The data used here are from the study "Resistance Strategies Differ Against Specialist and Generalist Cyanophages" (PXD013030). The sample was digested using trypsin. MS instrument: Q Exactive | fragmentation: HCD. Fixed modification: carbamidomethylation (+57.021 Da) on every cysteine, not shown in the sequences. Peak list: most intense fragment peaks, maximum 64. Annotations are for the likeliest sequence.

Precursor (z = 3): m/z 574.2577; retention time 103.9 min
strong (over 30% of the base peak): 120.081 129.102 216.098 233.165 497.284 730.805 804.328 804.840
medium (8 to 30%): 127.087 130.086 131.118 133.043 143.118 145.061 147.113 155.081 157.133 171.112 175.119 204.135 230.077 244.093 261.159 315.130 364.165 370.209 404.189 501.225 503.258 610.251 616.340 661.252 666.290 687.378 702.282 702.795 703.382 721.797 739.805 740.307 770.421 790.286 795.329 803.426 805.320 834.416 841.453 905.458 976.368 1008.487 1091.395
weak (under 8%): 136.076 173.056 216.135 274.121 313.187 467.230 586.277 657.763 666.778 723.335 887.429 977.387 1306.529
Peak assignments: 147.113 (y1 +K), 204.135 (y2 +G), 364.165 (y3 +C), 501.225 (y4 +H), 661.252 (y5 +C), 790.286 (y6 +E), 976.368 (y7 +W), 1091.395 (y8 +D), 610.251 (y9++ +K), 1306.529 (y10 +S), 702.282 (y11++ +P), 730.805 (y12++ +G), 804.328 (y13++ +F), 261.159 (b2 +IF), 129.102 (y1-H2O), 130.086 (y1-NH3), 721.797 (y12-H2O++), 795.329 (y13-H2O++), 233.165 (a2), 127.087 (internal-GP-CO), 155.081 (internal-GP), 216.135 (internal-SK), 313.187 (internal-PSK), 370.209 (internal-GPSK), 120.081 (F immonium), 133.043 (C(cam) immonium)
Best match: IFGPSKDWECHCGK (0.99)
Mods: only the fixed ones; Calculated monoisotopic mass: 1719.7497 Da; Matched intensity: 50%; Bond coverage: 13 of 13; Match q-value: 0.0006; Order not fixed by the main ion series: none